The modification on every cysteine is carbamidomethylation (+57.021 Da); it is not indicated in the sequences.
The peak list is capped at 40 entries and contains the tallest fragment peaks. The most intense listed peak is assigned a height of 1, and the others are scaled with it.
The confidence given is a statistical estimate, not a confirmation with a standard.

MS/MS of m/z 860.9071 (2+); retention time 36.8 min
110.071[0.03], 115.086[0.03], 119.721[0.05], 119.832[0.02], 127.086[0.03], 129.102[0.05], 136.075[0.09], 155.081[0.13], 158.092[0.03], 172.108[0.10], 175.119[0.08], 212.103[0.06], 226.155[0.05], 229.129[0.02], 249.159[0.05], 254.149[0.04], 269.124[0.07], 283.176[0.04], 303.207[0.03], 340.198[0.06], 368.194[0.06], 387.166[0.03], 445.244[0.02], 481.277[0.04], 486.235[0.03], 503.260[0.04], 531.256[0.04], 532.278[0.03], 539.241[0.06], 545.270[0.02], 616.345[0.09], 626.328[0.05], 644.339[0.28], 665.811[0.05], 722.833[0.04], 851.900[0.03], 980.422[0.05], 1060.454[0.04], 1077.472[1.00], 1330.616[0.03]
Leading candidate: LYGGPGVPGGSSCGTQAR
Confidence: 90%
Formula: C71H113N23O25S
Theoretical neutral mass: 1719.7999 Da
Precursor mass error: -0.1 ppm
Share of listed intensity explained: 77%
Cleavages seen: 7 of 17
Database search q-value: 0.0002
Taxon: Homo sapiens
Precursor neutral mass: 1719.800 Da
Ion assignments: y1 175.119, y5 532.278, y10 980.422, y11 1077.472, y11(2+) 539.241, y14 1330.616, y14(2+) 665.811, y16(2+) 722.833, b6 545.270, b7 644.339, y1-17 158.092, y2-17 229.129, y11-17 1060.454, b7-18 626.328, a2 249.159, a7 616.345, precursor-18(2+) 851.900, GP-28 internal 127.086, GP internal 155.081, GGP internal 212.103, PGV internal 254.149, GGPG internal 269.124, Y immonium 136.075

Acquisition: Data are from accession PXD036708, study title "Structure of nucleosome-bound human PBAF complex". Sample from Homo sapiens. Sample conditions: strain: Expi293F; material: purified recombinant PBAF complex bound to acetylated nucleosome; treatment: DSS cross-linking with ADP-BeF3. Proteolysis: trypsin. Instrument used: Q Exactive. Fragmentation used: HCD.